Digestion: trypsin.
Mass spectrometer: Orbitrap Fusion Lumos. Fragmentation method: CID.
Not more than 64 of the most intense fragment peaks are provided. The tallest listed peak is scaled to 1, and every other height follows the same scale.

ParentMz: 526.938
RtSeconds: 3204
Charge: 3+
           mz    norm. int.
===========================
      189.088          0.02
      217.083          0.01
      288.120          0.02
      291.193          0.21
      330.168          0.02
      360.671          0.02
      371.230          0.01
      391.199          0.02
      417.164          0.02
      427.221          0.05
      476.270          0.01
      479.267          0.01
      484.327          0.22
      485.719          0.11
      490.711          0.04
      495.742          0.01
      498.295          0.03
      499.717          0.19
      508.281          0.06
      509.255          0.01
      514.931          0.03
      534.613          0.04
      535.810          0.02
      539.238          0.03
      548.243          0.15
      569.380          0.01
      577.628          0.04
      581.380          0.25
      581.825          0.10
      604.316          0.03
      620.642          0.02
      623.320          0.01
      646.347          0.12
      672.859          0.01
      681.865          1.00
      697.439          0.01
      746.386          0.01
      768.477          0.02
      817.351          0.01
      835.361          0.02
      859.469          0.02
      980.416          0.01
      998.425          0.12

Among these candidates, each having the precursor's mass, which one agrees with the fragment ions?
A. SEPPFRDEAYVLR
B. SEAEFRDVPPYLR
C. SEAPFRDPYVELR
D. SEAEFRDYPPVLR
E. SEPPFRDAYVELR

Answer: D
Counting the matched b and y ions gives 3 for A, 11 for B, 5 for C, 16 for D and 3 for E.

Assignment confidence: very strong, 99%
Ions assigned: a2 at 189.088 | b2 at 217.083 | b3 at 288.120 | y5^2 at 291.193 | b6^2 at 360.671 | b4 at 417.164 | y4 at 484.327 | b8-18^2 at 490.711 | b8^2 at 499.717 | b9-18^2 at 539.238 | b9^2 at 548.243 | y5 at 581.380 | y9^2 at 581.825 | y10^2 at 646.347 | y11-18^2 at 672.859 | y11^2 at 681.865 | y12^2 at 746.386 | b7-18 at 817.351 | b7 at 835.361 | y7 at 859.469 | b8-18 at 980.416 | b8 at 998.425